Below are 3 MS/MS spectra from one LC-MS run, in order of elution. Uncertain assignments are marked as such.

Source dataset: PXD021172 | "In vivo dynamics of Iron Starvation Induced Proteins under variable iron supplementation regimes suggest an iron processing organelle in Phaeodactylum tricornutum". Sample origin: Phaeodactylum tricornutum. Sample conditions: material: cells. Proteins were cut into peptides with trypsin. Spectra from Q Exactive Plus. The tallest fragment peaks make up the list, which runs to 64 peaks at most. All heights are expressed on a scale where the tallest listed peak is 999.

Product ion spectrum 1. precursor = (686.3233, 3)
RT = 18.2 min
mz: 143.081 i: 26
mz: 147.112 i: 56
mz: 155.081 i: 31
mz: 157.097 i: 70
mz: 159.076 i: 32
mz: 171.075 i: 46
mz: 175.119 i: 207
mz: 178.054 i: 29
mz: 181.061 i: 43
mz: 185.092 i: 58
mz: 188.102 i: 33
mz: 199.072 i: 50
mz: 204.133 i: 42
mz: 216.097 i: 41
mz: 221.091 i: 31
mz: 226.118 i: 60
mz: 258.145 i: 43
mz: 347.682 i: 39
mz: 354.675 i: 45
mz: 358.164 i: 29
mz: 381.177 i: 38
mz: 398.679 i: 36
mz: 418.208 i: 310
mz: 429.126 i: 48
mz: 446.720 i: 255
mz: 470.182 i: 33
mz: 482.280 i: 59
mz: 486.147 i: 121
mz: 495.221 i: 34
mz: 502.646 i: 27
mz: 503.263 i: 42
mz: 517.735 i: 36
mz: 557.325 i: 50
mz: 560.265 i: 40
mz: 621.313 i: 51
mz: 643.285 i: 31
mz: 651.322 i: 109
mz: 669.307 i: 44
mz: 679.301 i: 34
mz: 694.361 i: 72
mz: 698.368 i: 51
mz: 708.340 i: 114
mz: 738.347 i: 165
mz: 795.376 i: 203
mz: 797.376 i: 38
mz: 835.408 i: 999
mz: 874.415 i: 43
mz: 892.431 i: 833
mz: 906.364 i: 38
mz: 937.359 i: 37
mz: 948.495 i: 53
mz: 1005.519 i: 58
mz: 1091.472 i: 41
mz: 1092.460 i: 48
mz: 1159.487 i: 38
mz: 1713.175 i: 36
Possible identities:
  QSDDYKESVLPSSC(+57.02)TK(+57.02)R: 0.35
  other: 0.65
Measured neutral mass: 2055.948 Da
Identified fragments:
mz: 143.081 i: 26 label: n/a
mz: 147.112 i: 56 label: n/a
mz: 155.081 i: 31 label: n/a
mz: 157.097 i: 70 label: n/a
mz: 159.076 i: 32 label: n/a
mz: 171.075 i: 46 label: n/a
mz: 175.119 i: 207 label: y1
mz: 178.054 i: 29 label: n/a
mz: 181.061 i: 43 label: n/a
mz: 185.092 i: 58 label: n/a
mz: 188.102 i: 33 label: a2
mz: 199.072 i: 50 label: b2-17
mz: 204.133 i: 42 label: n/a
mz: 216.097 i: 41 label: b2
mz: 221.091 i: 31 label: n/a
mz: 226.118 i: 60 label: n/a
mz: 258.145 i: 43 label: n/a
mz: 347.682 i: 39 label: n/a
mz: 354.675 i: 45 label: y5^2+
mz: 358.164 i: 29 label: n/a
mz: 381.177 i: 38 label: n/a
mz: 398.679 i: 36 label: n/a
mz: 418.208 i: 310 label: n/a
mz: 429.126 i: 48 label: b4-17
mz: 446.720 i: 255 label: y7^2+
mz: 470.182 i: 33 label: n/a
mz: 482.280 i: 59 label: n/a
mz: 486.147 i: 121 label: n/a
mz: 495.221 i: 34 label: n/a
mz: 502.646 i: 27 label: n/a
mz: 503.263 i: 42 label: y8^2+
mz: 517.735 i: 36 label: n/a
mz: 557.325 i: 50 label: n/a
mz: 560.265 i: 40 label: n/a
mz: 621.313 i: 51 label: y4
mz: 643.285 i: 31 label: n/a
mz: 651.322 i: 109 label: n/a
mz: 669.307 i: 44 label: n/a
mz: 679.301 i: 34 label: n/a
mz: 694.361 i: 72 label: n/a
mz: 698.368 i: 51 label: n/a
mz: 708.340 i: 114 label: y5
mz: 738.347 i: 165 label: n/a
mz: 795.376 i: 203 label: y6
mz: 797.376 i: 38 label: n/a
mz: 835.408 i: 999 label: n/a
mz: 874.415 i: 43 label: y7-18
mz: 892.431 i: 833 label: y7
mz: 906.364 i: 38 label: n/a
mz: 937.359 i: 37 label: n/a
mz: 948.495 i: 53 label: n/a
mz: 1005.519 i: 58 label: y8
mz: 1091.472 i: 41 label: n/a
mz: 1092.460 i: 48 label: n/a
mz: 1159.487 i: 38 label: n/a
mz: 1713.175 i: 36 label: n/a

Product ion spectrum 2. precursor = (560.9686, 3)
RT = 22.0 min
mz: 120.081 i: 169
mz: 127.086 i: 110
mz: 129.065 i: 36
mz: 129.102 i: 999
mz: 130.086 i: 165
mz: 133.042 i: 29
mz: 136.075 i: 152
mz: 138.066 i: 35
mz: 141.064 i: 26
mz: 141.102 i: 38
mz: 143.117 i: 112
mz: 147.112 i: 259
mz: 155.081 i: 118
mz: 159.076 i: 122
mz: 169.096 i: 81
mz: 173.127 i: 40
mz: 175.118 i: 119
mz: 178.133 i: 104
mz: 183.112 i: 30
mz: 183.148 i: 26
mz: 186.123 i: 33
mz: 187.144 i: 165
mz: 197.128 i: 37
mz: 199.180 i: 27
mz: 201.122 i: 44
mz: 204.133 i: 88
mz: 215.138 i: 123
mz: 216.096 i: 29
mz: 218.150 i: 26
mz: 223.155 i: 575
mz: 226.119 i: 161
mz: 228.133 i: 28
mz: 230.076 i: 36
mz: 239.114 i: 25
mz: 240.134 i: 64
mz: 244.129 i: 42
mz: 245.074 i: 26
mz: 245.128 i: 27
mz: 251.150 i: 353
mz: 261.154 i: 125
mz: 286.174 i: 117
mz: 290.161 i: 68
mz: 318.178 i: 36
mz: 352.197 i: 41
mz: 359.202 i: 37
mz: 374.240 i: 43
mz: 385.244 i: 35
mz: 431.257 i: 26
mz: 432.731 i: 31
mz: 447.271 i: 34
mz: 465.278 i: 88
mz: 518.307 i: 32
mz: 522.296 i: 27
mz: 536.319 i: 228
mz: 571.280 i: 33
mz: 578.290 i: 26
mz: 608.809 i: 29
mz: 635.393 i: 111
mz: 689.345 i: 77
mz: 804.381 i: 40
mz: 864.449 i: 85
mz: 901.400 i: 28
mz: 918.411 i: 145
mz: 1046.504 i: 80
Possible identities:
  HITLAVKNDE(+57.02)ELNK: 0.35
  HITLAVKNDEE(+57.02)LNK: 0.35
  other: 0.30
Measured neutral mass: 1679.884 Da
Identified fragments (best match):
mz: 120.081 i: 169 label: n/a
mz: 127.086 i: 110 label: n/a
mz: 129.065 i: 36 label: n/a
mz: 129.102 i: 999 label: y1-18
mz: 130.086 i: 165 label: y1-17
mz: 133.042 i: 29 label: n/a
mz: 136.075 i: 152 label: n/a
mz: 138.066 i: 35 label: n/a
mz: 141.064 i: 26 label: n/a
mz: 141.102 i: 38 label: n/a
mz: 143.117 i: 112 label: n/a
mz: 147.112 i: 259 label: y1
mz: 155.081 i: 118 label: n/a
mz: 159.076 i: 122 label: n/a
mz: 169.096 i: 81 label: n/a
mz: 173.127 i: 40 label: n/a
mz: 175.118 i: 119 label: n/a
mz: 178.133 i: 104 label: n/a
mz: 183.112 i: 30 label: n/a
mz: 183.148 i: 26 label: n/a
mz: 186.123 i: 33 label: n/a
mz: 187.144 i: 165 label: n/a
mz: 197.128 i: 37 label: n/a
mz: 199.180 i: 27 label: n/a
mz: 201.122 i: 44 label: n/a
mz: 204.133 i: 88 label: n/a
mz: 215.138 i: 123 label: n/a
mz: 216.096 i: 29 label: n/a
mz: 218.150 i: 26 label: n/a
mz: 223.155 i: 575 label: a2
mz: 226.119 i: 161 label: n/a
mz: 228.133 i: 28 label: n/a
mz: 230.076 i: 36 label: n/a
mz: 239.114 i: 25 label: n/a
mz: 240.134 i: 64 label: n/a
mz: 244.129 i: 42 label: y2-17
mz: 245.074 i: 26 label: n/a
mz: 245.128 i: 27 label: n/a
mz: 251.150 i: 353 label: b2
mz: 261.154 i: 125 label: y2
mz: 286.174 i: 117 label: int TLA
mz: 290.161 i: 68 label: n/a
mz: 318.178 i: 36 label: n/a
mz: 352.197 i: 41 label: b3
mz: 359.202 i: 37 label: n/a
mz: 374.240 i: 43 label: y3
mz: 385.244 i: 35 label: int TLAV
mz: 431.257 i: 26 label: n/a
mz: 432.731 i: 31 label: n/a
mz: 447.271 i: 34 label: b4-18
mz: 465.278 i: 88 label: b4
mz: 518.307 i: 32 label: b5-18
mz: 522.296 i: 27 label: n/a
mz: 536.319 i: 228 label: b5
mz: 571.280 i: 33 label: n/a
mz: 578.290 i: 26 label: n/a
mz: 608.809 i: 29 label: y10^2+
mz: 635.393 i: 111 label: b6
mz: 689.345 i: 77 label: y5
mz: 804.381 i: 40 label: y6
mz: 864.449 i: 85 label: n/a
mz: 901.400 i: 28 label: y7-17
mz: 918.411 i: 145 label: y7
mz: 1046.504 i: 80 label: y8

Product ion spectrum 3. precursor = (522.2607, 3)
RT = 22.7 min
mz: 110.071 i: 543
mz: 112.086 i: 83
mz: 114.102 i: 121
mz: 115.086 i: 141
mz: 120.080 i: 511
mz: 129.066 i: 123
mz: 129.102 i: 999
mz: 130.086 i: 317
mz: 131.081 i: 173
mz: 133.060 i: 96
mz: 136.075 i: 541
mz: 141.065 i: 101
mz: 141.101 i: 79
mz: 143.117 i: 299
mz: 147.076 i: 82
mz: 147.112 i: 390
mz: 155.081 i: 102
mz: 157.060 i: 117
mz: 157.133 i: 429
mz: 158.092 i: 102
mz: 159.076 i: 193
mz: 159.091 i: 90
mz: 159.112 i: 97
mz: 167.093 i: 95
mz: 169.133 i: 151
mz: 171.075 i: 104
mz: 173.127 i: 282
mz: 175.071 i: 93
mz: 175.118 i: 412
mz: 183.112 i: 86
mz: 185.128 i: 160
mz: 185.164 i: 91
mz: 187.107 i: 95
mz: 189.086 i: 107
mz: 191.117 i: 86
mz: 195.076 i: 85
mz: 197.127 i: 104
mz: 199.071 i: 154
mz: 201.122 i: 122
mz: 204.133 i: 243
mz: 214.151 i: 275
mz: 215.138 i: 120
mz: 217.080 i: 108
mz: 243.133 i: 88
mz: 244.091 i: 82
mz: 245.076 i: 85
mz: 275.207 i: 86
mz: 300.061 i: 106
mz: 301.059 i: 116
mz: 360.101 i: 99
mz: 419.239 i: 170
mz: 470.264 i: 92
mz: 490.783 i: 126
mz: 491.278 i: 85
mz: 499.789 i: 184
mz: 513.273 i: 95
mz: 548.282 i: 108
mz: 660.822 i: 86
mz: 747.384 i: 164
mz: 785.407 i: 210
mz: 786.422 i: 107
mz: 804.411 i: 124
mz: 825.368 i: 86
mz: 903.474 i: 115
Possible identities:
  ALESSSSVDD(+57.02)ELKK: 0.10
  ALESSSSVDDE(+57.02)LKK: 0.10
  ALESSSSVD(+57.02)DELKK: 0.10
  other: 0.70
Measured neutral mass: 1563.760 Da
Identified fragments (best match):
mz: 110.071 i: 543 label: n/a
mz: 112.086 i: 83 label: n/a
mz: 114.102 i: 121 label: n/a
mz: 115.086 i: 141 label: n/a
mz: 120.080 i: 511 label: n/a
mz: 129.066 i: 123 label: n/a
mz: 129.102 i: 999 label: y1-18
mz: 130.086 i: 317 label: y1-17
mz: 131.081 i: 173 label: n/a
mz: 133.060 i: 96 label: n/a
mz: 136.075 i: 541 label: n/a
mz: 141.065 i: 101 label: n/a
mz: 141.101 i: 79 label: n/a
mz: 143.117 i: 299 label: n/a
mz: 147.076 i: 82 label: n/a
mz: 147.112 i: 390 label: y1
mz: 155.081 i: 102 label: n/a
mz: 157.060 i: 117 label: n/a
mz: 157.133 i: 429 label: a2
mz: 158.092 i: 102 label: n/a
mz: 159.076 i: 193 label: n/a
mz: 159.091 i: 90 label: n/a
mz: 159.112 i: 97 label: n/a
mz: 167.093 i: 95 label: n/a
mz: 169.133 i: 151 label: n/a
mz: 171.075 i: 104 label: n/a
mz: 173.127 i: 282 label: n/a
mz: 175.071 i: 93 label: n/a
mz: 175.118 i: 412 label: n/a
mz: 183.112 i: 86 label: n/a
mz: 185.128 i: 160 label: b2
mz: 185.164 i: 91 label: n/a
mz: 187.107 i: 95 label: n/a
mz: 189.086 i: 107 label: n/a
mz: 191.117 i: 86 label: n/a
mz: 195.076 i: 85 label: n/a
mz: 197.127 i: 104 label: n/a
mz: 199.071 i: 154 label: n/a
mz: 201.122 i: 122 label: n/a
mz: 204.133 i: 243 label: n/a
mz: 214.151 i: 275 label: n/a
mz: 215.138 i: 120 label: n/a
mz: 217.080 i: 108 label: n/a
mz: 243.133 i: 88 label: n/a
mz: 244.091 i: 82 label: n/a
mz: 245.076 i: 85 label: n/a
mz: 275.207 i: 86 label: y2
mz: 300.061 i: 106 label: n/a
mz: 301.059 i: 116 label: n/a
mz: 360.101 i: 99 label: n/a
mz: 419.239 i: 170 label: n/a
mz: 470.264 i: 92 label: n/a
mz: 490.783 i: 126 label: n/a
mz: 491.278 i: 85 label: n/a
mz: 499.789 i: 184 label: n/a
mz: 513.273 i: 95 label: n/a
mz: 548.282 i: 108 label: n/a
mz: 660.822 i: 86 label: n/a
mz: 747.384 i: 164 label: n/a
mz: 785.407 i: 210 label: n/a
mz: 786.422 i: 107 label: n/a
mz: 804.411 i: 124 label: y6
mz: 825.368 i: 86 label: n/a
mz: 903.474 i: 115 label: y7